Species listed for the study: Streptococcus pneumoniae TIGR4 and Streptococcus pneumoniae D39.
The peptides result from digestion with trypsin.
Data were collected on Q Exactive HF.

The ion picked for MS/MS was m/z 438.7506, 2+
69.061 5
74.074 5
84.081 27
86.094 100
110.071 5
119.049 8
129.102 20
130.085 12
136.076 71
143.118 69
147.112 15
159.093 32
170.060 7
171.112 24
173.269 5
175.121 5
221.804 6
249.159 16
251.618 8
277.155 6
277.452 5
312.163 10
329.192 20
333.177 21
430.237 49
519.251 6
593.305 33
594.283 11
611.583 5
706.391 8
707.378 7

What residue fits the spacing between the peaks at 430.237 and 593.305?
Gap 163.068: tyrosine (Y), residue mass 163.063.

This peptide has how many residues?
8 amino acid residues.

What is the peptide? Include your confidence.
GLLYTGPR
Confidence in the match: 99%
Close rivals: -

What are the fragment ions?
175.121 = y1 | 329.192 = y3 | 430.237 = y4 | 593.305 = y5 | 706.391 = y6 | 171.112 = b2 | 312.163 = y3-NH3 | 143.118 = a2 | 249.159 = internal-LY-CO | 277.155 = internal-LY | 86.094 = L/I immonium | 136.076 = Y immonium

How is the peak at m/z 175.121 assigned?
The signal at m/z 175.121 corresponds to y1, namely the last residue (R), charge 1+.

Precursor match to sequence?
The error is +0.2 ppm relative to the theoretical m/z of 438.7505.

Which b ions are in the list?
b2.